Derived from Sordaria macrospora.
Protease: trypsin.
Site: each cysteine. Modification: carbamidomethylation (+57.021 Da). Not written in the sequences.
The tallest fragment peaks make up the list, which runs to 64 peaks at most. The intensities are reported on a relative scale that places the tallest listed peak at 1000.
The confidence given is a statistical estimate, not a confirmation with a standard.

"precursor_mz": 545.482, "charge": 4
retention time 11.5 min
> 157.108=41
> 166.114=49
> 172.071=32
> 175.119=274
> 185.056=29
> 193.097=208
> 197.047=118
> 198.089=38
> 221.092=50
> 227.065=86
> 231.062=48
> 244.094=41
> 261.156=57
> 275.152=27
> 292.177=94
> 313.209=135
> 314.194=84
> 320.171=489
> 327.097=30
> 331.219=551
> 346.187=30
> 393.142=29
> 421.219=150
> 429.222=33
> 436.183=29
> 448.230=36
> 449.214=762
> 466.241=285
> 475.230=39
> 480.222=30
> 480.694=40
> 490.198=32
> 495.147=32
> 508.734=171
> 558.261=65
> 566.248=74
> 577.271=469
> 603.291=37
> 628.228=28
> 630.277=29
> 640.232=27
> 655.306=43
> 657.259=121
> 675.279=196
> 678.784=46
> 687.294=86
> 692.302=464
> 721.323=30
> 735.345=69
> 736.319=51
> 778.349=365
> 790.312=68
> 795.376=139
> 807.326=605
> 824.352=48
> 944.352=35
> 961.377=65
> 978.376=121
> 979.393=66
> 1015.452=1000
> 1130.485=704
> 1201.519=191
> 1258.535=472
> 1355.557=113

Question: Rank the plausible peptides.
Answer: RYEQDDNGADGYGYEDRR (99%)

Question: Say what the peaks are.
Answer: 1015.452: y8; 449.214: b3; 1130.485: y9; 807.326: b6; 331.219: y2; 320.171: b2; 1258.535: y11; 577.271: b4; 692.302: b5; 778.349: y6-NH3; 175.119: y1; 193.097: int. GY-CO; 675.279: b5-NH3; 1201.519: y10; 421.219: a3; 795.376: y6; 313.209: y2-H2O; 1355.557: y12-NH3; 292.177: a2; 314.194: y2-NH3; 558.261: y4-NH3; 221.092: int. GY; 166.114: y2++; 231.062: int. DD; 157.108: y1-H2O; 244.094: int. QD; 480.694: b8-H2O++; 429.222: y3-NH3; 172.071: int. NG; 721.323: y5-NH3; 393.142: int. DGYG

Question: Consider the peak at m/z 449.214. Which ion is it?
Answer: Identity of m/z 449.214: b3 - the first 3 residues (RYE), charge 1+.

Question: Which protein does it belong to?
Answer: Uncharacterized protein (SMACR_02856, A0A8S8ZPR3), residues 697 to 714.

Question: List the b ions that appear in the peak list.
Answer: b2, b3, b4, b5 and b6.